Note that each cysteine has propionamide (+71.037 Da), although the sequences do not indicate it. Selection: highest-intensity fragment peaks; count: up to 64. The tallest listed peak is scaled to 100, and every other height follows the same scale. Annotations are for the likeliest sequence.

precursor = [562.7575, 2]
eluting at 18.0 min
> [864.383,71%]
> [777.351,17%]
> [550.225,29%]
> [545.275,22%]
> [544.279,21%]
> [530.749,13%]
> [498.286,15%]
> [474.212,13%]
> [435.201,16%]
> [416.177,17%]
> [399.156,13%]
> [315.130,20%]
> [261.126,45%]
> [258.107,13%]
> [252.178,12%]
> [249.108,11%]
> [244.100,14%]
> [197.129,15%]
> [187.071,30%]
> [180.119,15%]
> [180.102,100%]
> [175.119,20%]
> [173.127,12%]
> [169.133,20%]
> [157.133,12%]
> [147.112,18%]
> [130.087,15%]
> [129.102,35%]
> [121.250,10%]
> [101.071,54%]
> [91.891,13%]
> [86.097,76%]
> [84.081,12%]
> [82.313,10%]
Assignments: 147.112 [y1 +K]; 435.201 [y3 +CN]; 550.225 [y4 +D]; 777.351 [y6 +NL]; 864.383 [y7 +S]; 261.126 [b2 +LM[Oxidation]]; 129.102 [y1-18]; 130.087 [y1-17]; 197.129 [b2-64]; 84.081 [immonium K-17]; 86.097 [immonium L/I]
Matches:
1. LM[Oxidation]SNLDCNK, probability 0.99
Modifications: oxidation on M2
Precursor mass error: +0.2 ppm
Explained intensity: 42%
Taxon: Bos taurus
Order taken from the database: L1-M2, N4-L5, C7-N8

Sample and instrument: Sample: Bos taurus. Sample conditions: strain: German Holstein; material: kidney cortex and medulla; medium: total mixed ration, 15% crude protein. Protein digestion was performed with trypsin. MS/MS acquired on Q Exactive HF.